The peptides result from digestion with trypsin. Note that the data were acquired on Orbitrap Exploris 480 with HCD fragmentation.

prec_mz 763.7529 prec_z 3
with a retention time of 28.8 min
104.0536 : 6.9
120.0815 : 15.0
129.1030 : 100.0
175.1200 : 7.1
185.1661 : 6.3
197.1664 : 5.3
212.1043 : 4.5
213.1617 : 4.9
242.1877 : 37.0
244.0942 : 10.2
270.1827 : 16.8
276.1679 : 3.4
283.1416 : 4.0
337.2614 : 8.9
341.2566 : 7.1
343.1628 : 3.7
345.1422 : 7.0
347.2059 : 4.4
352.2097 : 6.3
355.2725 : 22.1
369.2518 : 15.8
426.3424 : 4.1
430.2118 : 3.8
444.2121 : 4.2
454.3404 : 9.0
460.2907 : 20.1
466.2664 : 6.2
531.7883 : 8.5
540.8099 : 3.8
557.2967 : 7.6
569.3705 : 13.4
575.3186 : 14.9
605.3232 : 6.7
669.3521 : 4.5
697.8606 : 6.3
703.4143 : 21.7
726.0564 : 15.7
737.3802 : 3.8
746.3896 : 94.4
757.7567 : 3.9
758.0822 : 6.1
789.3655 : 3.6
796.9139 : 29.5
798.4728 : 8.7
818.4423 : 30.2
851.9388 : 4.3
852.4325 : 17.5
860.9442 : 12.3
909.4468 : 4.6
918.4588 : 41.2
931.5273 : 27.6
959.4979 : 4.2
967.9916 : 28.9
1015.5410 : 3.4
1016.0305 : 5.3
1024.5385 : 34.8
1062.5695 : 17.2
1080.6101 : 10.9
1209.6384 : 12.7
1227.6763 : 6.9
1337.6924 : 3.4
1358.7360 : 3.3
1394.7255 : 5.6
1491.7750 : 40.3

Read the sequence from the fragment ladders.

Precursor neutral mass is 2288.237 Da (m/z 763.7529, charge state 3+).

y ladder (C-terminus first), start = water + proton (19.018):
y1 175.1200: +156.1022 = R
y2 276.1679: +101.0479 = T
y3 347.2059: +71.0380 = A
y4 460.2907: +113.0848 = L/I
y5 575.3186: +115.0279 = D
y6 703.4143: +128.0957 = K
y7 818.4423: +115.0280 = D
y8 931.5273: +113.0850 = L/I
y9 1062.5695: +131.0422 = M
y10 1209.6384: +147.0689 = F
y? 1337.6924: +128.0540 = tentatively Q, or A + G, order unknown
y? 1394.7255: +57.0331 = G
y? 1491.7750: +97.0495 = P
From the end of the y ladder to the whole peptide (MH+): 797.47 = residues left unassigned

Starting from a proton (1.007), the b series reads from the N-terminus:
b2 242.1877: +241.1804 = tentatively K + L/I, order unknown
b3 355.2725: +113.0848 = L/I
b4 454.3404: +99.0679 = V
b5 569.3705: +115.0301 = D
b7 798.4728: +229.1023 = tentatively Q + T, order unknown
b? 1080.6101: +282.1373 = residues left unassigned
b? 1227.6763: +147.0662 = F

The steps fix <241.1804>LVD<229.1023>PG<128.0540>FMLDKDLATR, where a mass stands for residues that they leave open. L = Leu or Ile.

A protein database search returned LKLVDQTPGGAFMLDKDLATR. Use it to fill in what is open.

- LK: calculated 241.179, observed 241.1804
- QT: calculated 229.106, observed 229.1023
- GA: calculated 128.059, observed 128.0540
Calculated mass 2288.220 Da; observed 2288.237 Da.

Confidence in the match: near certain
Annotated peaks: 175.1200 [y1], 276.1679 [y2], 347.2059 [y3], 460.2907 [y4], 575.3186 [y5], 703.4143 [y6], 352.2097 [y6^2], 818.4423 [y7], 931.5273 [y8], 466.2664 [y8^2], 1062.5695 [y9], 531.7883 [y9^2], 1209.6384 [y10], 605.3232 [y10^2], 1337.6924 [y12], 669.3521 [y12^2], 1394.7255 [y13], 697.8606 [y13^2], 1491.7750 [y14], 746.3896 [y14^2], 796.9139 [y15^2], 860.9442 [y16^2], 918.4588 [y17^2], 967.9916 [y18^2], 1024.5385 [y19^2], 726.0564 [y20^3], 242.1877 [b2], 355.2725 [b3], 454.3404 [b4], 569.3705 [b5], 798.4728 [b7], 1080.6101 [b11], 540.8099 [b11^2], 1227.6763 [b12], 737.3802 [y14-H2O^2], 851.9388 [y16-H2O^2], 852.4325 [y16-NH3^2], 909.4468 [y17-H2O^2], 1016.0305 [y19-NH3^2], 337.2614 [b3-H2O], 758.0822 [prec-NH3^3], 185.1661 [internal LV-CO], 212.1043 [internal PGG], 213.1617 [internal LV], 244.0942 [internal DQ], 283.1416 [internal PGGA], 341.2566 [internal KLV], 343.1628 [internal VDQ], 345.1422 [internal DQT], 430.2118 [internal PGGAF], 444.2121 [internal VDQT], 104.0536 [imm M], 120.0815 [imm F]